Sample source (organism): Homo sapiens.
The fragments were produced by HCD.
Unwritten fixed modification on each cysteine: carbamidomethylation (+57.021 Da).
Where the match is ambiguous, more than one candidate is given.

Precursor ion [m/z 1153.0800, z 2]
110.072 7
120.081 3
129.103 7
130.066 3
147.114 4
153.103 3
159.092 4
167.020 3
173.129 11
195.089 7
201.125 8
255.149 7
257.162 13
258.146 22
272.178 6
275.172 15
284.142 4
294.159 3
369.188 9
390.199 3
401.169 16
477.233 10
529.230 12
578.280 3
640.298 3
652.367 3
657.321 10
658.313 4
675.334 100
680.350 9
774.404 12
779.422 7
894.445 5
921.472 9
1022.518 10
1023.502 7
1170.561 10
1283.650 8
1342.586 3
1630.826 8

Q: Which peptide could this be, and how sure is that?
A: WLSVGHVDEFLTFVPTSDQK
Confidence: almost certain

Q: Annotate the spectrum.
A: 147.114 = y1, 275.172 = y2, 390.199 = y3, 477.233 = y4, 578.280 = y5, 675.334 = y6, 774.404 = y7, 921.472 = y8, 1022.518 = y9, 680.350 = b6, 779.422 = b7, 894.445 = b8, 1023.502 = b9, 1170.561 = b10, 1283.650 = b11, 1630.826 = b14, 129.103 = y1-H2O, 257.162 = y2-H2O, 258.146 = y2-NH3, 657.321 = y6-H2O, 658.313 = y6-NH3, 369.188 = b3-H2O, 272.178 = a2, 173.129 = internal LS-CO, 195.089 = internal GH, 201.125 = internal LS, 294.159 = internal VGH, 401.169 = internal PTSD, 529.230 = internal PTSDQ, 110.072 = immonium H, 120.081 = immonium F, 159.092 = immonium W

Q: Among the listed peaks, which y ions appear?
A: y1, y2, y3, y4, y5, y6, y7, y8 and y9.

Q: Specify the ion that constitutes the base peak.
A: The ion observed at m/z 675.334 is y6. It represents the last 6 residues (PTSDQK), charge 1+.

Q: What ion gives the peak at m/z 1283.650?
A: What appears at m/z 1283.650 is b11, namely the first 11 residues (WLSVGHVDEFL), charge 1+.